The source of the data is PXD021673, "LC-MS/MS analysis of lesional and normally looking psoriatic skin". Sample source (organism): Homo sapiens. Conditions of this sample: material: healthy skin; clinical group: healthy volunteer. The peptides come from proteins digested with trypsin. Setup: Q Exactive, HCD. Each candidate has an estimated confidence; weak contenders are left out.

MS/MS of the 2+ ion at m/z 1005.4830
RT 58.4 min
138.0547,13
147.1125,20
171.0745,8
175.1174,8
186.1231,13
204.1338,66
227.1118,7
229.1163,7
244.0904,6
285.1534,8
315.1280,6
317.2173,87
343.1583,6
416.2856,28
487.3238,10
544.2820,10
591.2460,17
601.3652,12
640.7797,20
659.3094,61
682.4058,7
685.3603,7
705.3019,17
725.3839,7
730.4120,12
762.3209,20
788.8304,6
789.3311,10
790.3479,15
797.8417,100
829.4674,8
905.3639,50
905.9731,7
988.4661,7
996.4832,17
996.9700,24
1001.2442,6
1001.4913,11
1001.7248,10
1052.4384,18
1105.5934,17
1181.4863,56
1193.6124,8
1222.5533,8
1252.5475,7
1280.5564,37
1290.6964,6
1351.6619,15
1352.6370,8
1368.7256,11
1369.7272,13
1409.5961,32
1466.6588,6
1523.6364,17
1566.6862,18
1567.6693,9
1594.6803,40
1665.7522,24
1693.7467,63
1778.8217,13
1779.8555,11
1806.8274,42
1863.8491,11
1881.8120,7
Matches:
1. SRSNVDMDFEVENAVLGK - 0.99
Mods: none | Molecular formula: C84H136N24O31S | Theoretical neutral mass: 2008.9524 Da | Matched intensity: 81% | Backbone bonds with an ion: 13 of 17 | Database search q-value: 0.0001 | Organism: Homo sapiens | Measured neutral mass: 2008.951 Da | Stretches of unproven order: S1-V5
Explained peaks: {"y1": 147.1125, "y2-18": 186.1231, "y2": 204.1338, "b2-17": 227.1118, "internal-EV": 229.1163, "internal-EN": 244.0904, "internal-NAV": 285.1534, "internal-ENA": 315.1280, "y3": 317.2173, "internal-VEN": 343.1583, "y4": 416.2856, "y5": 487.3238, "b5": 544.2820, "b10^2+": 591.2460, "y6": 601.3652, "b11^2+": 640.7797, "b6": 659.3094, "b12^2+": 705.3019, "y7": 730.4120, "b13^2+": 762.3209, "b14-18^2+": 788.8304, "b14-17^2+": 789.3311, "b7": 790.3479, "b14^2+": 797.8417, "y8": 829.4674, "parent-18^2+": 996.4832, "parent-17^2+": 996.9700, "b9": 1052.4384, "y10": 1105.5934, "b10": 1181.4863, "b11": 1280.5564, "y12": 1351.6619, "b12": 1409.5961, "b13": 1523.6364, "a14": 1566.6862, "b14": 1594.6803, "a15": 1665.7522, "b15": 1693.7467, "a16": 1778.8217, "b16": 1806.8274, "b17": 1863.8491}